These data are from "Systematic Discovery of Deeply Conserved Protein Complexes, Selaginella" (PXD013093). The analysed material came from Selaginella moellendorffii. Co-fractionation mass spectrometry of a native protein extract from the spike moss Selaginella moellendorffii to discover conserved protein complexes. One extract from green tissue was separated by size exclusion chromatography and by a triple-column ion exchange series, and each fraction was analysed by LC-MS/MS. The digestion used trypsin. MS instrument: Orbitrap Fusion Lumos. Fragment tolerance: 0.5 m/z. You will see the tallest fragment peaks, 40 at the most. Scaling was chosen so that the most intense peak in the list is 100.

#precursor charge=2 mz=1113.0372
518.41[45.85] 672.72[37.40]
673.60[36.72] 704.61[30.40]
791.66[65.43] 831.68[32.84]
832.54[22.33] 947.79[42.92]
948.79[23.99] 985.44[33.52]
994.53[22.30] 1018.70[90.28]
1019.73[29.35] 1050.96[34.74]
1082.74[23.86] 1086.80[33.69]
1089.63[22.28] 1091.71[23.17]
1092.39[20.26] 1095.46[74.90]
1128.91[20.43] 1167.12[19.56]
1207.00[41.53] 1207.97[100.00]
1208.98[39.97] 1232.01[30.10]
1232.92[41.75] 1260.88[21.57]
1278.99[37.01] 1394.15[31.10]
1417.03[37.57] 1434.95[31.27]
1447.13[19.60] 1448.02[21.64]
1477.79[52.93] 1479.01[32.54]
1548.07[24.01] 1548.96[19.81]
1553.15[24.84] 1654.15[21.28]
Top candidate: GSADEFATGGTGGVAGVSWPVFR
P(correct): 0.90
Elemental formula: C99H145N27O32 | Calculated mass: 2224.0549 Da | Precursor error: +2.2 ppm | Backbone bonds with an ion: 8 of 22 | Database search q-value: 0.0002 | Precursor neutral mass: 2224.060 Da
Fragment ions:
518.41[45.85](y4+) 672.72[37.40](?)
673.60[36.72](?) 704.61[30.40](y5+)
791.66[65.43](y6+) 831.68[32.84](?)
832.54[22.33](?) 947.79[42.92](y8+)
948.79[23.99](y8+ M+1) 985.44[33.52](?)
994.53[22.30](b11+) 1018.70[90.28](y9+)
1019.73[29.35](y9+ M+1) 1050.96[34.74](?)
1082.74[23.86](?) 1086.80[33.69](?)
1089.63[22.28](?) 1091.71[23.17](?)
1092.39[20.26](?) 1095.46[74.90](?)
1128.91[20.43](?) 1167.12[19.56](?)
1207.00[41.53](?) 1207.97[100.00](b14+)
1208.98[39.97](b14+ M+1) 1232.01[30.10](y12+)
1232.92[41.75](?) 1260.88[21.57](b15-H2O+)
1278.99[37.01](b15+) 1394.15[31.10](?)
1417.03[37.57](?) 1434.95[31.27](b17+)
1447.13[19.60](y15+) 1448.02[21.64](y15+ M+1)
1477.79[52.93](?) 1479.01[32.54](?)
1548.07[24.01](y16+) 1548.96[19.81](y16+ M+1)
1553.15[24.84](?) 1654.15[21.28](?)